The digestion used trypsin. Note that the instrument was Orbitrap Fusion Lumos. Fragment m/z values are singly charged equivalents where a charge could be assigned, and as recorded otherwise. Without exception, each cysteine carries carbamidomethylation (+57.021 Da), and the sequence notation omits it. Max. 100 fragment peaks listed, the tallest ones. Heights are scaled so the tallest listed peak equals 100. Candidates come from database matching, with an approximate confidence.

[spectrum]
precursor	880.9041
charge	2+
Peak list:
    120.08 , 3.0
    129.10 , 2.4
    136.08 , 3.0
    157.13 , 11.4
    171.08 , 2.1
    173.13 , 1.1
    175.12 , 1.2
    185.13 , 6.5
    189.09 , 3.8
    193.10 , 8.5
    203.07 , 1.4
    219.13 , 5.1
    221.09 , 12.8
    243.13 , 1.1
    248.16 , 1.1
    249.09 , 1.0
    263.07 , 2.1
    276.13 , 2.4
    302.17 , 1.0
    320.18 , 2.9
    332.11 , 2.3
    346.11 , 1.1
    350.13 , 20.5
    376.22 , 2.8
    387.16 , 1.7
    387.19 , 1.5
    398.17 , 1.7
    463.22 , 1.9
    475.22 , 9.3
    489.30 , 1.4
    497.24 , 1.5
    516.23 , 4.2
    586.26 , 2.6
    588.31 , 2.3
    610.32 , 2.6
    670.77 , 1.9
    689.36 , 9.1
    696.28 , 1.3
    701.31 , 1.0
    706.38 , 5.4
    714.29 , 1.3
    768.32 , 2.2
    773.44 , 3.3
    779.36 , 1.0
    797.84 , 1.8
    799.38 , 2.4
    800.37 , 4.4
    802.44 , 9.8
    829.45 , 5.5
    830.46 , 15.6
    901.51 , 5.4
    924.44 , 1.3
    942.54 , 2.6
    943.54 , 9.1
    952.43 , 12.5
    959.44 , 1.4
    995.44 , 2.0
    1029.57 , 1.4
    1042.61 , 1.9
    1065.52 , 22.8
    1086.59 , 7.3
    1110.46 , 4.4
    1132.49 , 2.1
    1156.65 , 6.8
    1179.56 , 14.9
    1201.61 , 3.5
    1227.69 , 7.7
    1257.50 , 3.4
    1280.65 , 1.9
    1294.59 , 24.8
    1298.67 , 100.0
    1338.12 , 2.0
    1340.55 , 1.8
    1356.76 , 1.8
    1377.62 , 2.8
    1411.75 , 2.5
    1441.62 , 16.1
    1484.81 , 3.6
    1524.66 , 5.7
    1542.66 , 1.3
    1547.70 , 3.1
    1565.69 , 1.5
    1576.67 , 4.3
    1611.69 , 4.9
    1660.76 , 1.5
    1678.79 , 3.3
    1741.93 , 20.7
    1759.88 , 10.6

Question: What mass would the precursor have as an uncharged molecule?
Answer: 1759.794 Da; that is (m/z − 1.00728) times 2.

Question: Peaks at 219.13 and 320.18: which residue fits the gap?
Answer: Between the peaks lies a gap of 101.05, matching threonine (T), for which the residue mass is 101.05.

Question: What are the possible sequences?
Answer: AISDELDHALNDM(+15.99)TSI
Posterior probability: 0.99
Other candidates: n/a

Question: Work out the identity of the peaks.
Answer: y2 = 219.13 | y3 = 320.18 | y6 = 696.28 | y10 = 1132.49 | y14 = 1576.67 | b2 = 185.13 | b4 = 387.19 | b5 = 516.23 | b9 = 952.43 | b10 = 1065.52 | b11 = 1179.56 | b12 = 1294.59 | b13 = 1441.62 | b14 = 1542.66 | y3-H2O = 302.17 | b13-CH4SO = 1377.62 | b14-H2O = 1524.66 | b15-H2O = 1611.69 | a2 = 157.13 | a9 = 924.44 | int SDE = 332.11